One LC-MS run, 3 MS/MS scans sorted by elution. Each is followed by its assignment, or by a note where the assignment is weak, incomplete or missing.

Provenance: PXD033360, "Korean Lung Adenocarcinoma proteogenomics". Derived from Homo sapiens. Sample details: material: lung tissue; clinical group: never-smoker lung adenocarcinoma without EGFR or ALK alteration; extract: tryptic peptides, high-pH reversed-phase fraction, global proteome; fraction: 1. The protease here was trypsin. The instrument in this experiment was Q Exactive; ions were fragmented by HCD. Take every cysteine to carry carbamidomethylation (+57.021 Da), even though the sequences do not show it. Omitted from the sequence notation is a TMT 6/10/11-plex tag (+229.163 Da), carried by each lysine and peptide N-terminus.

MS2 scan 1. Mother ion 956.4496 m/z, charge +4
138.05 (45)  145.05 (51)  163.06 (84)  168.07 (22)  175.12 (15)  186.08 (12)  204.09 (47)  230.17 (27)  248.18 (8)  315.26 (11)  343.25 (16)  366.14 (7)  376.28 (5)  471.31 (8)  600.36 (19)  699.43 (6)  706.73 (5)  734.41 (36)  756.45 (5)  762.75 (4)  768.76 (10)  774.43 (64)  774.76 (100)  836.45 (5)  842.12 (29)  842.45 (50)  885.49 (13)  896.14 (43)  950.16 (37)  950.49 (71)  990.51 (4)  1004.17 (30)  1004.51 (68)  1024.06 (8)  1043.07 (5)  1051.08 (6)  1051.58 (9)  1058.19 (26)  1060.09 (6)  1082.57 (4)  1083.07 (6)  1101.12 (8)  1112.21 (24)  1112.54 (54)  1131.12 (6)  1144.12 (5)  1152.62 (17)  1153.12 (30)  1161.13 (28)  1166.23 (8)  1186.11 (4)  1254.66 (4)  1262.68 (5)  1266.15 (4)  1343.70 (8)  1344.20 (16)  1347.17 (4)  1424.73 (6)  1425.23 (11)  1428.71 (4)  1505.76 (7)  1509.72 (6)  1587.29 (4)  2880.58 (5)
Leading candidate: IQEVGEITNLRVN[Glycan:HexNAc2Hex8]FTR with an M+2 precursor
ID confidence: good
Elemental formula: C154[13C]4H263N28[15N]O78 | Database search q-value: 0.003 | Species: Homo sapiens
Fragment ions: 950.49 is Y4³⁺ isotope, 1004.51 is Y5³⁺ isotope, 842.45 is Y2³⁺ isotope, 204.09 is oxonium HexNAc, 138.05 is oxonium HexNAc fragment, 896.14 is Y3³⁺, 950.16 is Y4³⁺, 1004.17 is Y5³⁺, 842.12 is Y2³⁺, 1161.13 is Y1²⁺, 230.17 is tag ion, 168.07 is oxonium HexNAc-2H2O, 600.36 is b3, 343.25 is b1, 1344.20 is Y3²⁺ isotope, 175.12 is y1, 885.49 is b6, 186.08 is oxonium HexNAc-H2O, 1425.23 is Y4²⁺ isotope, 315.26 is a1, 1343.70 is Y3²⁺, 471.31 is b2, 366.14 is oxonium HexHexNAc, 1505.76 is Y5²⁺, 699.43 is b4, 1424.73 is Y4²⁺, 706.73 is Y0³⁺, 1262.68 is Y2²⁺, 756.45 is b5

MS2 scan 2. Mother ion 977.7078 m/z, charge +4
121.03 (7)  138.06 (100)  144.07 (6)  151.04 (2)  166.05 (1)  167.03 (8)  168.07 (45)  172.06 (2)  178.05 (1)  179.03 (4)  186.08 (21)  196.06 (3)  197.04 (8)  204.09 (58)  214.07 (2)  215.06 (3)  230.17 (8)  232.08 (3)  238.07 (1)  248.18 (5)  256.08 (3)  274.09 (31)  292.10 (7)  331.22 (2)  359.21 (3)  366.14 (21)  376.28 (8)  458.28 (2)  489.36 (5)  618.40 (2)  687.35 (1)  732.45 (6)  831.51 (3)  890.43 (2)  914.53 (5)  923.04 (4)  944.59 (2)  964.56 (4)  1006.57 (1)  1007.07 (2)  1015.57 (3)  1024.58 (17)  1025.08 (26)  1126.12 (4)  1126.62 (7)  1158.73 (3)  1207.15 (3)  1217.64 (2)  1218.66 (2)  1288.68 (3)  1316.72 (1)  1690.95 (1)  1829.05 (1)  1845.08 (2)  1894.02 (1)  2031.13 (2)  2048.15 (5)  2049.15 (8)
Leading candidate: EVNDTLLVNELK with an N-glycan of about 2061 Da, composition not settled, taking the precursor as the M+2 isotope peak
ID confidence: good
Fragment ions: 138.06 is oxonium HexNAc fragment, 204.09 is oxonium HexNAc, 168.07 is oxonium HexNAc-2H2O, 1025.08 is Y1²⁺ isotope, 366.14 is oxonium HexHexNAc, 186.08 is oxonium HexNAc-H2O, 1024.58 is Y1²⁺, 230.17 is tag ion, 376.28 is y1, 2049.15 is Y1 isotope, 1126.62 is Y2²⁺ isotope, 144.07 is oxonium HexNAc fragment, 732.45 is y4, 489.36 is y2, 2048.15 is Y1, 923.04 is Y0²⁺, 1126.12 is Y2²⁺, 359.21 is b1, 1158.73 is y8, 1207.15 is Y3²⁺, 831.51 is y5, 944.59 is y6, 1845.08 is Y0, 458.28 is b2, 618.40 is y3, 331.22 is a1, 687.35 is b4

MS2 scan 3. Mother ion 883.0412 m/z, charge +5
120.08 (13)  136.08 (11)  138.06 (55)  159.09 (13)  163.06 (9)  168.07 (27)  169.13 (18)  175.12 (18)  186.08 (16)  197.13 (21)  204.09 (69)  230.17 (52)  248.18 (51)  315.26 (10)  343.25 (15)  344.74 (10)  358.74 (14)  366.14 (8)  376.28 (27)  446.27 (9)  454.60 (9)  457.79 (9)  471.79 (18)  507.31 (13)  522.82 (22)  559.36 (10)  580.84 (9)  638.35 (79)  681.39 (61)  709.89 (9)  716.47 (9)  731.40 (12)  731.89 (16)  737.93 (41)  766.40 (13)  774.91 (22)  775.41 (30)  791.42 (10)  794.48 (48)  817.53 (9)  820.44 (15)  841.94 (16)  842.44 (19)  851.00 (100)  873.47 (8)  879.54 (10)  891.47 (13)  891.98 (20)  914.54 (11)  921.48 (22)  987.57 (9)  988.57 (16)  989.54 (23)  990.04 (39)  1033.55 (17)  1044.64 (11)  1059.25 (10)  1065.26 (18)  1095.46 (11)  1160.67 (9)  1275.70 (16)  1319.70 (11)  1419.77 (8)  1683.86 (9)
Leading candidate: unidentified